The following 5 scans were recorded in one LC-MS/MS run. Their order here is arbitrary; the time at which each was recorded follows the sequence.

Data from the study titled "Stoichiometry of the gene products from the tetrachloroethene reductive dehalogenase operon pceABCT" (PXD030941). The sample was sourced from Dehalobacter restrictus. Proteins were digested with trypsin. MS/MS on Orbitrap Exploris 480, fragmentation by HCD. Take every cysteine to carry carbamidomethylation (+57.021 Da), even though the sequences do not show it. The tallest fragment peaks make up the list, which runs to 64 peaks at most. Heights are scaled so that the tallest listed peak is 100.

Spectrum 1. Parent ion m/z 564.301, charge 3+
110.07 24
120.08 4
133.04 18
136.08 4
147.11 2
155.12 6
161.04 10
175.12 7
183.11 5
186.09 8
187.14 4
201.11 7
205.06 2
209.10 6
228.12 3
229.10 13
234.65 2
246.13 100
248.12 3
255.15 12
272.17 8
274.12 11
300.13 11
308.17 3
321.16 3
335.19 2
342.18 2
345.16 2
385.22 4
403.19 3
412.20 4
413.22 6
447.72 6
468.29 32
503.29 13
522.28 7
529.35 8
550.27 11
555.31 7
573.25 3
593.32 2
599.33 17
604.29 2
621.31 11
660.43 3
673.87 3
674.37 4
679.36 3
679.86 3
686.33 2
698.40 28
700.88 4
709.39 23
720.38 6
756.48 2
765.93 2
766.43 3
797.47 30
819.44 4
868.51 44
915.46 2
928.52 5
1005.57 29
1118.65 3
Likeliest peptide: CIANNLHAVVMPVPR
Confidence in the match: 99%
Peak annotations:
imm(H) 110.07
a1 133.04
y1 175.12
int AN 186.09
int MP-CO 201.11
int HA 209.10
int MP 229.10
y4++ 234.65
a2 246.13
y2-NH3 255.15
y2 272.17
b2 274.12
int ANN 300.13
int HAV 308.17
int NNL 342.18
b3 345.16
b7-H2O++ 403.19
b7++ 412.20
int IANN 413.22
b8++ 447.72
y4 468.29
y9++ 503.29
b5 573.25
y5 599.33
y12++ 673.87
y12++ M+1 674.37
b6 686.33
y6 698.40
y13-NH3++ 700.88
y13++ 709.39
y14++ 765.93
y14++ M+1 766.43
y7 797.47
y8 868.51
y9 1005.57
y10 1118.65
tR = 58.0 min

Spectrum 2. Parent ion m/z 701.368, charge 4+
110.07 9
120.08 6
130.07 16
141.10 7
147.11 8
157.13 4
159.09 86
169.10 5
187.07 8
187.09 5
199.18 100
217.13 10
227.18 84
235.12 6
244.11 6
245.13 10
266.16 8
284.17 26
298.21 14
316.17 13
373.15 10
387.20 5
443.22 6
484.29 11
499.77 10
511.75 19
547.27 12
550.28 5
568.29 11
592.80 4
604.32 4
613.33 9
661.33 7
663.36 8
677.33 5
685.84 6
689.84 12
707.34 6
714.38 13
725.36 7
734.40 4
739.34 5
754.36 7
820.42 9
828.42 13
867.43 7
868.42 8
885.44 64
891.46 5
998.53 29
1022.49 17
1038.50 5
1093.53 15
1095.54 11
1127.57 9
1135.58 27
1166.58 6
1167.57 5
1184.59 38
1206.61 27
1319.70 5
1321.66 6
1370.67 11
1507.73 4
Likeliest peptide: ILAPFAPHITEELWGELGNTESIHK
Confidence in the match: 99%
Peak annotations:
imm(H) 110.07
imm(F) 120.08
int AP-CO 141.10
y1 147.11
imm(W) 159.09
int AP 169.10
int GE 187.07
a2 199.18
int PF-CO 217.13
b2 227.18
int PH 235.12
int WG 244.11
int PF 245.13
y2-H2O 266.16
y2 284.17
b3 298.21
int APF 316.17
int WGE 373.15
int APFA 387.20
y8++ 443.22
y4 484.29
y9++ 499.77
int PFAPH 550.28
y11++ 592.80
y5 613.33
int PFAPHI 663.36
y12-NH3++ 677.33
y12++ 685.84
int PHITEE 707.34
y6 714.38
y7 828.42
y8-H2O 867.43
y8-NH3 868.42
y8 885.44
y9 998.53
y18-NH3++ 1038.50
y19++ 1095.54
y10 1127.57
y11-H2O 1166.58
y11-NH3 1167.57
y11 1184.59
b12 1319.70
y12 1370.67
tR = 71.9 min

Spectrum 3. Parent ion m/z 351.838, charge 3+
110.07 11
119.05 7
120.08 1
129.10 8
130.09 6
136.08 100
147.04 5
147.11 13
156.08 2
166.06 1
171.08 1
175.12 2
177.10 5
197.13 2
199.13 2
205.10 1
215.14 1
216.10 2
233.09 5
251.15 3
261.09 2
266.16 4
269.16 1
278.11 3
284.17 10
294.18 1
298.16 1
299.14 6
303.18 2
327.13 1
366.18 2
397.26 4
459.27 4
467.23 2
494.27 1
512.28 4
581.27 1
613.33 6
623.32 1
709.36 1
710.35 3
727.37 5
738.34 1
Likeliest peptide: YYNTDIHK
Confidence in the match: 99%
Peak annotations:
imm(H) 110.07
y1-H2O 129.10
y1-NH3 130.09
imm(Y) 136.08
y1 147.11
y3++ 199.13
int NT 216.10
int IH 251.15
y2-H2O 266.16
int YN 278.11
y2 284.17
y5-H2O++ 298.16
a2 299.14
b2 327.13
int DIH 366.18
y3 397.26
int TDIH 467.23
y4-H2O 494.27
y4 512.28
y5 613.33
y6-H2O 709.36
y6-NH3 710.35
y6 727.37
tR = 36.0 min

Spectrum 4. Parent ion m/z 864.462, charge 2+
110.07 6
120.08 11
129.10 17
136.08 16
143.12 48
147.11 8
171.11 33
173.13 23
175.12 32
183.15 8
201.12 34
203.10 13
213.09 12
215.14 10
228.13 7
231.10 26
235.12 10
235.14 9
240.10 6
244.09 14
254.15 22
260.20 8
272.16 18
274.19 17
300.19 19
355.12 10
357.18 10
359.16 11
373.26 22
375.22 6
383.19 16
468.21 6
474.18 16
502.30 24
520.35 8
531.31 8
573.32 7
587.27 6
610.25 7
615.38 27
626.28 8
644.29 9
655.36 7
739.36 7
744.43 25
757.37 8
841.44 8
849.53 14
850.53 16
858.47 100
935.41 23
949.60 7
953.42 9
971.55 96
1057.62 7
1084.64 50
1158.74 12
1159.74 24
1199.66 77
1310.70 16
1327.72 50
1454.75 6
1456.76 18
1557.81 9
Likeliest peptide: GITEQDLLNELEVVR
Confidence in the match: 99%
Peak annotations:
a2 143.12
b2 171.11
y1 175.12
int TE-CO 203.10
int TE-H2O 213.09
int IT 215.14
int LN 228.13
int TE 231.10
int QD 244.09
b3-H2O 254.15
b3 272.16
y2 274.19
int QDL 357.18
int TEQ 359.16
y3 373.26
b4-H2O 383.19
int TEQD 474.18
y4 502.30
y5 615.38
b6-H2O 626.28
b6 644.29
y11-H2O++ 655.36
b7-H2O 739.36
y6 744.43
b7 757.37
y7-NH3 841.44
y7 858.47
y8 971.55
y9 1084.64
y10 1199.66
y11-NH3 1310.70
y11 1327.72
y12 1456.76
y13 1557.81
tR = 72.2 min

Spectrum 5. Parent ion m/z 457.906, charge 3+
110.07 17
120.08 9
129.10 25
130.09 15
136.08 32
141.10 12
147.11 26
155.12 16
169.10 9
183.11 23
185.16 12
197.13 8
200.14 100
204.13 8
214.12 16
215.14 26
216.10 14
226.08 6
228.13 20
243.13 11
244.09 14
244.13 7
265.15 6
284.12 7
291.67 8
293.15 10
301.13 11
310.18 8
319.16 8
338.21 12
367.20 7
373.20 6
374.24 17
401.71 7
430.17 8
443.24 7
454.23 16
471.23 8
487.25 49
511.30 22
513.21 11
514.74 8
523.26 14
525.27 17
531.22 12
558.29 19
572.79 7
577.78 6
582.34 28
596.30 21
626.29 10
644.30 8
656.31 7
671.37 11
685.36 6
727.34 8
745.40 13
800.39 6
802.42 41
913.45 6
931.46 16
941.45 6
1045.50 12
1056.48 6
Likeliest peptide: NLVNEGYAHNIK
Confidence in the match: 99%
Peak annotations:
imm(H) 110.07
y1-H2O 129.10
y1-NH3 130.09
imm(Y) 136.08
y1 147.11
a2 200.14
int VN 214.12
int NE-CO 216.10
int NE-H2O 226.08
b2 228.13
int NE 244.09
y5++ 291.67
b3-NH3 310.18
y6++ 373.20
y3 374.24
y7++ 401.71
y4 511.30
y9-NH3++ 514.74
y9++ 523.26
y10++ 572.79
y5 582.34
y6 745.40
y7 802.42
y8-H2O 913.45
y8 931.46
y9 1045.50
tR = 45.4 min